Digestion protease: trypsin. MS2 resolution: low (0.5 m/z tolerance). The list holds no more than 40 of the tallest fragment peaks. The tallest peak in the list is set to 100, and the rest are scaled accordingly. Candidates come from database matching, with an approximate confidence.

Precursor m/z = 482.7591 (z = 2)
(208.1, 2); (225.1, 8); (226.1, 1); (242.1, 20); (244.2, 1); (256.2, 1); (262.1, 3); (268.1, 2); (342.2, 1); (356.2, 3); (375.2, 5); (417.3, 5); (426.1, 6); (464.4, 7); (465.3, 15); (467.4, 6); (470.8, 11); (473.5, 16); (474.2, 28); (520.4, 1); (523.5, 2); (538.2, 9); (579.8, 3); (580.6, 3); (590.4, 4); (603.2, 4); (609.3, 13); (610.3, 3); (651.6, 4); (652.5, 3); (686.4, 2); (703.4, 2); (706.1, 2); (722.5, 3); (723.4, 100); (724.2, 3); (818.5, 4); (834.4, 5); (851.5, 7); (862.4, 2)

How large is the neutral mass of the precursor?
Multiplying (m/z − 1.00728) by 2 gives a neutral mass of 963.504 Da.

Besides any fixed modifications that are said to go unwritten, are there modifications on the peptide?
Negative.

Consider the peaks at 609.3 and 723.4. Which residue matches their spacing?
The two peaks differ by 114.1; this matches asparagine (N), residue mass 114.0.

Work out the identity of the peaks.
723.4 is y6; 242.1 is b2; 473.5 is prec-H2O²⁺; 609.3 is y5; 538.2 is y4; 225.1 is b2-NH3; 851.5 is y7; 834.4 is y7-NH3; 375.2 is y3; 818.5 is b7; 590.4 is b5; 262.1 is y2; 610.3 is y5 isotope; 356.2 is b3; 724.2 is y6 isotope; 703.4 is b6

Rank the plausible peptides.
1. LQNAYLDK, 99%

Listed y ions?
y2, y3, y4, y5, y6 and y7.

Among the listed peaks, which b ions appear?
b2, b3, b5, b6 and b7.

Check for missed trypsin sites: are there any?
Count: 0.

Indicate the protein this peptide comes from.
UDP-N-acetylmuramate--L-alanine ligase (murC, A6QHS3), residues 423 to 430.